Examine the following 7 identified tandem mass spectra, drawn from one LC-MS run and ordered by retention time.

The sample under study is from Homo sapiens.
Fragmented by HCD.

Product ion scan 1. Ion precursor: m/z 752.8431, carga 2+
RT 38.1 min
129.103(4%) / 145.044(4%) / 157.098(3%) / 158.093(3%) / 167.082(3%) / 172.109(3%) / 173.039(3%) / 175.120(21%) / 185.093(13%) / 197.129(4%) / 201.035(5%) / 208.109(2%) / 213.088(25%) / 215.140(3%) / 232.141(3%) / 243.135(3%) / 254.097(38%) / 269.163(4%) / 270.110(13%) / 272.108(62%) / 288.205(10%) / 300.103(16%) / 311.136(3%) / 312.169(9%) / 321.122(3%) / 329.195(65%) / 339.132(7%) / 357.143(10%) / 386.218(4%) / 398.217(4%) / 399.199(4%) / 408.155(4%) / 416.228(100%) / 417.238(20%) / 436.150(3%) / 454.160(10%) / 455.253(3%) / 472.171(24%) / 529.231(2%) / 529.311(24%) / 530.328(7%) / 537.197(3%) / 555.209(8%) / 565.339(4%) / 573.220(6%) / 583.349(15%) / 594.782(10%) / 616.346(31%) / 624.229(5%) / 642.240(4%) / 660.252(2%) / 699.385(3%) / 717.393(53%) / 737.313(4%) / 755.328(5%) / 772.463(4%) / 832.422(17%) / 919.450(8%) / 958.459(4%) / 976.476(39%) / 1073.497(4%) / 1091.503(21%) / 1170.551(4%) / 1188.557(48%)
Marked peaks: y4 at 416.228 | y3 at 329.195 | y7 at 717.393 | y12 at 1188.557 | y10 at 976.476 | y6 at 616.346 | PD internal at 213.088 | y5 at 529.311 | PDGSD internal at 472.171 | y11 at 1091.503 | y1 at 175.120 | y8 at 832.422 | SP internal at 185.093 | PDG internal at 270.110 | y12++ at 594.782 | PDGS internal at 357.143 | y3-NH3 at 312.169 | y9 at 919.450 | PDGSDT internal at 573.220 | VP internal at 197.129 | y12-H2O at 1170.551 | y10-H2O at 958.459 | y11-H2O at 1073.497 | GV-CO internal at 129.103 | y4-NH3 at 399.199 | y4-H2O at 398.217 | y1-NH3 at 158.093 | GV internal at 157.098 | y2 at 232.141 | SP-H2O internal at 167.082 | y7-H2O at 699.385
Top hit: C(+57.02)GVPDGSDTSISPGR [99%]
Precursor error: +6.2 ppm

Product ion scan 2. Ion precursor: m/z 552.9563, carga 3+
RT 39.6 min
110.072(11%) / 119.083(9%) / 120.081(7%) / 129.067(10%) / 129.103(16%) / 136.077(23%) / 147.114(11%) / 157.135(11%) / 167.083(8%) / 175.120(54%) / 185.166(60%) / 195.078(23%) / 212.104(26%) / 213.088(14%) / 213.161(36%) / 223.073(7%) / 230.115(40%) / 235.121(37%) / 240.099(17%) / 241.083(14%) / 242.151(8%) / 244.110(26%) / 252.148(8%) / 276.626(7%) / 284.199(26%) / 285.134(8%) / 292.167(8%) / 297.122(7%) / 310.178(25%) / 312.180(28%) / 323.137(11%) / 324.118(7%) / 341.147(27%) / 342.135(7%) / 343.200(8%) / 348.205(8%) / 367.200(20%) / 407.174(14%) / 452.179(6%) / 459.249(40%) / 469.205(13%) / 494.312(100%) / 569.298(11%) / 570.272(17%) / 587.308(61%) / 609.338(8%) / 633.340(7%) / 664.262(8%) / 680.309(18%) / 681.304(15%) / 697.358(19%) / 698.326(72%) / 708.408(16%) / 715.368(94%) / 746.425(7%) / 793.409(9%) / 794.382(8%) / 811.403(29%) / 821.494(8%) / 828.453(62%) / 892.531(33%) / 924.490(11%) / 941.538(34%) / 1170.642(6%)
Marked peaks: y5 at 715.368 | y6 at 828.453 | y4 at 587.308 | y1 at 175.120 | y3 at 459.249 | a2 at 230.115 | y7 at 941.538 | b7-H2O at 811.403 | y2 at 312.180 | b3-H2O at 341.147 | b2-H2O at 240.099 | b2-NH3 at 241.083 | b4-H2O at 469.205 | immonium H at 110.072 | y4-H2O at 569.298 | b8-H2O at 924.490 | TQL internal at 343.200 | QL internal at 242.151 | FH internal at 285.134 | b3-NH3 at 342.135 | immonium F at 120.081 | y9 at 1170.642
Top hit: QETQTQLLQQFHR [99%]
Precursor error: +5.5 ppm

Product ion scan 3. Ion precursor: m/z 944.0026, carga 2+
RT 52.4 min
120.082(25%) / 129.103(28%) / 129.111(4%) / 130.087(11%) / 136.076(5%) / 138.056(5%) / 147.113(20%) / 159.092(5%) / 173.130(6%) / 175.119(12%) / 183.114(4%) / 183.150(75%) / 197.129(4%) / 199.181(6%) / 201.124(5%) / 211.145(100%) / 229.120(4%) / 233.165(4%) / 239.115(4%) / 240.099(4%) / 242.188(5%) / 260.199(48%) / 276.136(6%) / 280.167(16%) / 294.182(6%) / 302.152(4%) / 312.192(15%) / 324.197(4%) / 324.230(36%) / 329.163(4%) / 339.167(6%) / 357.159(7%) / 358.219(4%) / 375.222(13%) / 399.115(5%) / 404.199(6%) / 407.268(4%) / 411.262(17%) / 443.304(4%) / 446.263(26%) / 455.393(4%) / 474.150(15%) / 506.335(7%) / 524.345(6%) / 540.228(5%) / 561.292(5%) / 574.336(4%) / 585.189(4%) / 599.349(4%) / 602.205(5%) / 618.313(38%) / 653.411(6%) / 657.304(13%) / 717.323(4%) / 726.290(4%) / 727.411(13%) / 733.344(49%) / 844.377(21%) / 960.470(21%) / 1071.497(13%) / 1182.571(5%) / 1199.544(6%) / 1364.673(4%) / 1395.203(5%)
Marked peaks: PL internal at 211.145 | PL-CO internal at 183.150 | y7 at 733.344 | y2 at 260.199 | y6 at 618.313 | PLI internal at 324.230 | y1-H2O at 129.103 | y4 at 446.263 | immonium F at 120.082 | y8-NH3 at 844.377 | y9 at 960.470 | y1 at 147.113 | b4 at 411.262 | b3-H2O at 280.167 | TPL internal at 312.192 | y10-NH3 at 1071.497 | y3 at 375.222 | y1-NH3 at 130.087 | b5-H2O at 506.335 | FQ internal at 276.136 | a2 at 173.130 | b5 at 524.345 | b6-H2O at 653.411 | TPL-H2O internal at 294.182 | y11-NH3 at 1199.544 | y5 at 561.292 | b2 at 201.124 | y2-H2O at 242.188 | DI internal at 229.120 | b2-H2O at 183.114
Top hit: VTPLIFQQVQN(+0.98)GDADIK [99%]
Precursor error: +6.4 ppm

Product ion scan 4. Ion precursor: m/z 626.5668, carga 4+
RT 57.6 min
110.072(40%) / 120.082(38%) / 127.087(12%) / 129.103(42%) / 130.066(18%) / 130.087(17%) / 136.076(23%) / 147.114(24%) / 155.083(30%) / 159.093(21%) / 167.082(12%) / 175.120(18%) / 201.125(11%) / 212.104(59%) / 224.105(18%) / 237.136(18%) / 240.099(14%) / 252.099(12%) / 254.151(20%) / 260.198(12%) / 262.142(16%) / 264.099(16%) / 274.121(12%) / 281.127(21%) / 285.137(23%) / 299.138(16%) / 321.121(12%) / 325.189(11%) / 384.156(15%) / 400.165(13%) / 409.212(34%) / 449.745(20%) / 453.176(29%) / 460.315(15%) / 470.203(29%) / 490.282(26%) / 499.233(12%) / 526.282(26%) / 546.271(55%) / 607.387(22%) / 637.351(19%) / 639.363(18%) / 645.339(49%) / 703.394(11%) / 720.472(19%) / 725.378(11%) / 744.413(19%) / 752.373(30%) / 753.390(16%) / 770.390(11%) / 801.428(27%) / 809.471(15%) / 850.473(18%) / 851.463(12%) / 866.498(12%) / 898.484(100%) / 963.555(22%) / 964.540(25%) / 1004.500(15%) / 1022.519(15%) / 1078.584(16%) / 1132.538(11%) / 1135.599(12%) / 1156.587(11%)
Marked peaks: y8 at 898.484 | GPG internal at 212.104 | y4 at 546.271 | y5 at 645.339 | y1-H2O at 129.103 | immonium H at 110.072 | immonium F at 120.082 | y3 at 409.212 | y7 at 801.428 | PGVVH internal at 490.282 | y1 at 147.114 | PGV internal at 254.151 | y8++ at 449.745 | y6 at 744.413 | PGVVHF internal at 637.351 | y1-NH3 at 130.087 | y2 at 262.142 | b5 at 384.156 | b11-H2O at 1004.500 | b11 at 1022.519 | HFD internal at 400.165 | b3-H2O at 252.099 | b12 at 1135.599 | VHFD internal at 499.233 | PGGI internal at 325.189 | y11 at 1156.587
Top hit: DGPGGILGHAFLPN(+0.98)SGNPGVVHFDK [85%]; DGPGGILGHAFLPNSGN(+0.98)PGVVHFDK [10%]
These differ only in where the modification sits.
Precursor error: +3.6 ppm

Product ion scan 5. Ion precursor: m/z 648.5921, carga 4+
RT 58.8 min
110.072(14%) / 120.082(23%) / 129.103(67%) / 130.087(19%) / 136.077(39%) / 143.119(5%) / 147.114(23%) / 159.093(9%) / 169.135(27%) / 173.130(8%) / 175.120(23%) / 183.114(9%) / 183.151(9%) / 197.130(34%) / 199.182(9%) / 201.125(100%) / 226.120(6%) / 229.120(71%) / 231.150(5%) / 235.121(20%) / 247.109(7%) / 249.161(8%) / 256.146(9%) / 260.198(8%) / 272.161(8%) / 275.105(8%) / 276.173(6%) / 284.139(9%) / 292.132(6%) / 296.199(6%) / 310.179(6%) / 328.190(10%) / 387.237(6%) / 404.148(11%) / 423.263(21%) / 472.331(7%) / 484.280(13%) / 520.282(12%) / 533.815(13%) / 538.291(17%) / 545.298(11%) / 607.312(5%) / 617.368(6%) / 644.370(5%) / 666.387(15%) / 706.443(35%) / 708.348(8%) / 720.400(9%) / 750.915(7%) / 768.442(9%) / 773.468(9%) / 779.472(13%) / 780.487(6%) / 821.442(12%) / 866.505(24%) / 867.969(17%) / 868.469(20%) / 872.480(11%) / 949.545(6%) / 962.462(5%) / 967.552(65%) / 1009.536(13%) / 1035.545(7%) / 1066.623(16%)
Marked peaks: y1-H2O at 129.103 | y8 at 967.552 | immonium Y at 136.077 | y7 at 866.505 | y1 at 147.114 | y3 at 423.263 | y1-NH3 at 130.087 | y4 at 538.291 | y9 at 1066.623 | y5 at 666.387 | immonium H at 110.072 | y8++ at 484.280 | y6 at 779.472 | y9++ at 533.815 | y4-H2O at 520.282 | DLV internal at 328.190 | y2 at 260.198 | y8-H2O at 949.545
Top hit: (+43.01)-GQMTDLIHTEKDLVTSLKDYIK [90%]
Precursor error: +3.1 ppm

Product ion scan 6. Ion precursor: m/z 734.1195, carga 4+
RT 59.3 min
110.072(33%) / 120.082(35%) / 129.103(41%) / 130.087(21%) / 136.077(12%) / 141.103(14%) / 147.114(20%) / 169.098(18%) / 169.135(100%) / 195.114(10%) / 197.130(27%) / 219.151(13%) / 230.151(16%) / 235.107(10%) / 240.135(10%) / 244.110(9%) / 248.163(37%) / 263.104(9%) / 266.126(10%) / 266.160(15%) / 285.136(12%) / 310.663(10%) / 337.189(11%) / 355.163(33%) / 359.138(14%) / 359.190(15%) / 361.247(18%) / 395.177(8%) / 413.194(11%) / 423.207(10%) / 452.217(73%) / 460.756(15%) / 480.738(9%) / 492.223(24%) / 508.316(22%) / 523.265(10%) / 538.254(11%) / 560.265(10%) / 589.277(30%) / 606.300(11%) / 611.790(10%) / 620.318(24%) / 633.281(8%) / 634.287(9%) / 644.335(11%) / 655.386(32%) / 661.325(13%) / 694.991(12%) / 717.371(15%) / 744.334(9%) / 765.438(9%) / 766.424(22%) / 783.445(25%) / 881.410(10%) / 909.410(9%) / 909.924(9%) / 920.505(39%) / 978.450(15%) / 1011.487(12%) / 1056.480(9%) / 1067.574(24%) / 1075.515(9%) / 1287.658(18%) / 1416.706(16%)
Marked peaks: a2 at 169.135 | PPAAD internal at 452.217 | y1-H2O at 129.103 | y7 at 920.505 | y2 at 248.163 | immonium F at 120.082 | immonium H at 110.072 | PAAD internal at 355.163 | y5 at 655.386 | PPAADH internal at 589.277 | b2 at 197.130 | y6 at 783.445 | PAADH internal at 492.223 | PAADHK internal at 620.318 | y8 at 1067.574 | y4 at 508.316 | y6-NH3 at 766.424 | y1-NH3 at 130.087 | y1 at 147.114 | y10 at 1287.658 | y3 at 361.247 | PA internal at 169.098 | y11 at 1416.706 | y2-H2O at 230.151 | y7++ at 460.756 | PA-CO internal at 141.103 | GWD internal at 359.138 | FH internal at 285.136 | immonium Y at 136.077 | y10++ at 644.335 | PPAA internal at 337.189 | FHQ internal at 413.194 | FHQF internal at 560.265 | QFF internal at 423.207 | PAA internal at 240.135 | DF-CO internal at 235.107 | HQ internal at 266.126 | PP internal at 195.114 | GW internal at 244.110 | y6-H2O at 765.438 | DF internal at 263.104
Top hit: PVPPAADHKGWDFVEGYFHQFFLTK [90%]
Precursor error: +5.2 ppm

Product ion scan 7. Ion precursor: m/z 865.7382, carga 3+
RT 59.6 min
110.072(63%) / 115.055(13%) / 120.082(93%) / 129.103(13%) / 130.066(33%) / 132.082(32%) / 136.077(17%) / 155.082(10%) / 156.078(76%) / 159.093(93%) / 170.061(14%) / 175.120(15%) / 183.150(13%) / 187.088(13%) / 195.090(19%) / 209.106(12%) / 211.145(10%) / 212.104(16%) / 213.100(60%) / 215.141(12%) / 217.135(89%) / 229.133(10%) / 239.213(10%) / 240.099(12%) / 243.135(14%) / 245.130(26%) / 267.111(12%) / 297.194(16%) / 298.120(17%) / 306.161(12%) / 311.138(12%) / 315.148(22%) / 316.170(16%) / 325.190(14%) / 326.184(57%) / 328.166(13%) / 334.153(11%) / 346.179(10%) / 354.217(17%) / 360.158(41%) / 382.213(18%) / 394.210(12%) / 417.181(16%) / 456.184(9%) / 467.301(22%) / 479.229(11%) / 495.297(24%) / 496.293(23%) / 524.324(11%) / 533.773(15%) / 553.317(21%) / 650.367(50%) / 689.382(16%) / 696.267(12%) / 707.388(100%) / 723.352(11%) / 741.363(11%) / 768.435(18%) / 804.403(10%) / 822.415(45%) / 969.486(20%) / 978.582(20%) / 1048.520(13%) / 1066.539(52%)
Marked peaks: y8 at 707.388 | immonium W at 159.093 | immonium F at 120.082 | PF-CO internal at 217.135 | y1 at 156.078 | immonium H at 110.072 | y2 at 213.100 | y3 at 326.184 | y11 at 1066.539 | y7 at 650.367 | y9 at 822.415 | PFD internal at 360.158 | PF internal at 245.130 | PGGILG internal at 495.297 | y5 at 496.293 | WQ internal at 315.148 | y6 at 553.317 | y10 at 969.486 | y2-H2O at 195.090 | GPG internal at 212.104 | b3-H2O at 316.170 | PFDG internal at 417.181 | y11++ at 533.773 | PGGI internal at 325.190 | y11-H2O at 1048.520 | AH internal at 209.106 | HE internal at 267.111 | GP internal at 155.082 | y9-H2O at 804.403
Top hit: VSFWQWAHEDGWPFDGPGGILGH [90%]
Precursor error: +6.2 ppm